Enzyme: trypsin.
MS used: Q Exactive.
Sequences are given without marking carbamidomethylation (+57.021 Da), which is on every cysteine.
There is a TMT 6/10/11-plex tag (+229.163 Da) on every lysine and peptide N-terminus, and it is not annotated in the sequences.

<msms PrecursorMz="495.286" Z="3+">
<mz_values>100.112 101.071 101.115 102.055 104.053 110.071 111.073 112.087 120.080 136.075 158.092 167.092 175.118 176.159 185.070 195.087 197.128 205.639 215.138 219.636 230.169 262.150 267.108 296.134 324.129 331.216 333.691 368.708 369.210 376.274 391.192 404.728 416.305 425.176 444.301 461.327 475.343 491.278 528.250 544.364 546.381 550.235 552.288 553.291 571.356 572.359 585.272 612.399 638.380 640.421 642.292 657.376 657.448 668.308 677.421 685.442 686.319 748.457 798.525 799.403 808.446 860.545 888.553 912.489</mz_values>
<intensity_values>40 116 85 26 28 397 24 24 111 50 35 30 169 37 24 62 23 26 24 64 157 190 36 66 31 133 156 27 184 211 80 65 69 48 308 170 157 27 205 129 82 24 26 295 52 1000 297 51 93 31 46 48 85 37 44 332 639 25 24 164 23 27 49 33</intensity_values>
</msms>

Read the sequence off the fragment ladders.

The uncharged mass of the precursor at m/z 495.286 (3+) is 1482.836 Da.

y fragments, read from the C-terminus, starting with one water and one proton (19.018):
y1 175.118: +156.100 = R
y2 262.150: +87.032 = S
y3 391.192: +129.042 = E
y4 528.250: +137.058 = H
y5 585.272: +57.022 = G
y6 686.319: +101.047 = T
y7 799.403: +113.084 = L/I
y8 912.489: +113.086 = L/I
Intact peptide (MH+) less the final y ion: 571.35 = a gap (could be R + W, after taking off the terminal +229.16, in either order)

b ladder, starting at 1.007 for a proton, read from the N-terminus:
b1 331.216: +330.209 = T with the terminal +229.16
b2 444.301: +113.085 = L/I
b3 572.359: +128.058 = Q
b4 685.442: +113.083 = L/I
b5 798.525: +113.083 = L/I

The spectrum is assigned to TLQIITGHESR, calculated mass 1482.836 Da. The masses do not tell L from I, so that choice is not read from the ladders.

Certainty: high
Marked peaks: immonium Q 101.071; immonium E 102.055; immonium H 110.071; immonium H M+1 111.073; immonium R-NH3 112.087; y1-NH3 158.092; int GH-CO 167.092; y1 175.118; int GH 195.087; int IT-H2O 197.128; int IT 215.138; cleaved tag 230.169; y2 262.150; int HE 267.108; int TGH 296.134; int GHE 324.129; b1 331.216; y3 391.192; a2 416.305; int TGHE 425.176; b2 444.301; y4 528.250; a3 544.364; b3 572.359; y5 585.272; a4 657.448; y6-H2O 668.308; b4 685.442; y6 686.319; b5 798.525; y7 799.403; y8 912.489